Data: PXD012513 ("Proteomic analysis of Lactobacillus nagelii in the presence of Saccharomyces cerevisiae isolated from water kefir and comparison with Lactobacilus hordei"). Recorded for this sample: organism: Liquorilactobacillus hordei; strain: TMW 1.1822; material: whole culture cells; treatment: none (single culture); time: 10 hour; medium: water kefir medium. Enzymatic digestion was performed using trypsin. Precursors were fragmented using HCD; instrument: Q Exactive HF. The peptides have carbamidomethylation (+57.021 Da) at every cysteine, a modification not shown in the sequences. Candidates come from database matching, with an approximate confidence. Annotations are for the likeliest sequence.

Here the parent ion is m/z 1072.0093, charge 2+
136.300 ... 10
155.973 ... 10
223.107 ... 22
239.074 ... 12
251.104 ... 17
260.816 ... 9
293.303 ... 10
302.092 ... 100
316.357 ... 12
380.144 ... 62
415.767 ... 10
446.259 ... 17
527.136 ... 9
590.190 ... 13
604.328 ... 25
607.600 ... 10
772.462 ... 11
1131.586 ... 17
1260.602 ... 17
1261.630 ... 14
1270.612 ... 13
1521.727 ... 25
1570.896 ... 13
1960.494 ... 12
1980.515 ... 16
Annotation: 446.259 is y4, 604.328 is y6, 1131.586 is y11, 1521.727 is y14, 251.104 is b2, 380.144 is b3, 223.107 is a2
Candidate: SYELENFEADDIIGTLADK
How sure: 90%
Competing matches: none found
Mods: none; Theoretical neutral mass: 2142.0005 Da; Precursor error: +1.7 ppm; Bonds covered: 6 of 18; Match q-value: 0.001; Protein's organism: Liquorilactobacillus hordei; Measured neutral mass: 2142.004 Da